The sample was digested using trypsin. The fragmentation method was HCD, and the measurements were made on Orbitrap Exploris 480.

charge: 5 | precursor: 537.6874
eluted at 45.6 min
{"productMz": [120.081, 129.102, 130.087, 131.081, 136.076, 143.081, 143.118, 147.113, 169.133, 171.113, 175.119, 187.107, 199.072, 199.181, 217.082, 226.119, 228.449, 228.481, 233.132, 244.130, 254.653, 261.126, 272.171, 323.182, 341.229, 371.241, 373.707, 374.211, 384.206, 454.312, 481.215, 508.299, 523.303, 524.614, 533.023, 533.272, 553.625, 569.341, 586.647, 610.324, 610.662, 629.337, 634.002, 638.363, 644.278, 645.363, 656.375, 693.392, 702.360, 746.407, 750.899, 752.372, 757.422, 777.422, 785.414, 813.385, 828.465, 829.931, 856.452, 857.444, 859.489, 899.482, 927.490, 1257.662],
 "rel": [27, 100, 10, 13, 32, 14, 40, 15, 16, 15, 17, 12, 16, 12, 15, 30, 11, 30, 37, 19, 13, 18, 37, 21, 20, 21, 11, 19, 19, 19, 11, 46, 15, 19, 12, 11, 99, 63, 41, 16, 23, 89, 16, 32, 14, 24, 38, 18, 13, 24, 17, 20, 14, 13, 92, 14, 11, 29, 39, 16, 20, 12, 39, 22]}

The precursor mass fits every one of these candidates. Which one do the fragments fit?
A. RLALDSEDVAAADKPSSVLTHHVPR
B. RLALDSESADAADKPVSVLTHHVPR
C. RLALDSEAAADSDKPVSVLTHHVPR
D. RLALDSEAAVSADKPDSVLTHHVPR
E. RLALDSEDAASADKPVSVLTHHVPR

D fits best.

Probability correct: 99%
Fragment assignments: 175.119 y(1), 272.171 y(2), 371.241 y(3), 508.299 y(4), 254.653 y(4)^2, 645.363 y(5), 323.182 y(5)^2, 746.407 y(6), 373.707 y(6)^2, 859.489 y(7), 523.303 y(9)^2, 1257.662 y(11), 629.337 y(11)^2, 693.392 y(12)^2, 750.899 y(13)^2, 524.614 y(14)^3, 829.931 y(15)^2, 553.625 y(15)^3, 586.647 y(16)^3, 610.324 y(17)^3, 634.002 y(18)^3, 341.229 b(3), 454.312 b(4), 569.341 b(5), 656.375 b(6), 785.414 b(7), 856.452 b(8), 927.490 b(9), 777.422 y(14)-18^2, 638.363 b(6)-18, 384.206 b(7)-18^2, 757.422 a(7), 143.081 int. AA, 143.118 int. AV-28, 171.113 int. AV, 187.107 int. VS, 199.072 int. SE-18, 217.082 int. SE, 244.130 int. DK, 610.662 y(17)^3+i